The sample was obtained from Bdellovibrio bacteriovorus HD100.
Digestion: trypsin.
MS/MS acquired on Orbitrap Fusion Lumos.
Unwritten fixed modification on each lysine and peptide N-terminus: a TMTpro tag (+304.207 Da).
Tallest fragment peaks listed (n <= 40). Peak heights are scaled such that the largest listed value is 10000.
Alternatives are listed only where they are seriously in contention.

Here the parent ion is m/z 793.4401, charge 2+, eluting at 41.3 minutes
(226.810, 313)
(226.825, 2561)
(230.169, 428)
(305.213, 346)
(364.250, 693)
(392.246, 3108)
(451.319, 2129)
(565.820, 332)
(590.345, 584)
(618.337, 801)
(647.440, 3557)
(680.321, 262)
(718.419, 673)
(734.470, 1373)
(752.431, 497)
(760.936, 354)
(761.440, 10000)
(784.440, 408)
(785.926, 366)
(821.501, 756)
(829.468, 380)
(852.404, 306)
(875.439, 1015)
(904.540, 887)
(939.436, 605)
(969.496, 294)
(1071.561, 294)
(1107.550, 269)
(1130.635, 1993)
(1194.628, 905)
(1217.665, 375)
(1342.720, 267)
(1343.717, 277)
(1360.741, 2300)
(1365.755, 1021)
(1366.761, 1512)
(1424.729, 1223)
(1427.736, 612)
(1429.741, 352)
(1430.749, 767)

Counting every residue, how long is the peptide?
Number of residues: 9.

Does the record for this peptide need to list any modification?
Yes (oxidation on M4).

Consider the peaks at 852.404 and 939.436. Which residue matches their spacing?
The difference is 87.032, which corresponds to serine (S), residue mass 87.032.

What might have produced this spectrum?
SPEM[+15.9949]SSPVK, 99%

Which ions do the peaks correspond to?
761.440 precursor-CH4SO²⁺, 647.440 y3, 392.246 b1, 451.319 y1, 1130.635 y8-CH4SO, 734.470 y4, 875.439 b6-CH4SO, 1194.628 y8, 904.540 y6-CH4SO, 618.337 b3, 821.501 y5, 364.250 a1, 939.436 b6, 590.345 a3, 784.440 precursor-H2O²⁺, 305.213 tag ion, 852.404 b5, 1071.561 b8-CH4SO

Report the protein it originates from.
PA14 domain-containing protein (Bd3184, Q6MIH4), residues 87 to 95.

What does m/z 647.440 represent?
m/z 647.440 is labelled y3, which refers to the last 3 residues (PVK), charge 1+.

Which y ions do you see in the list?
y1, y3, y4, y5 and y8.

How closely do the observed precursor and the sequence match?
Since the calculated m/z is 793.4412, the error works out to -1.4 ppm.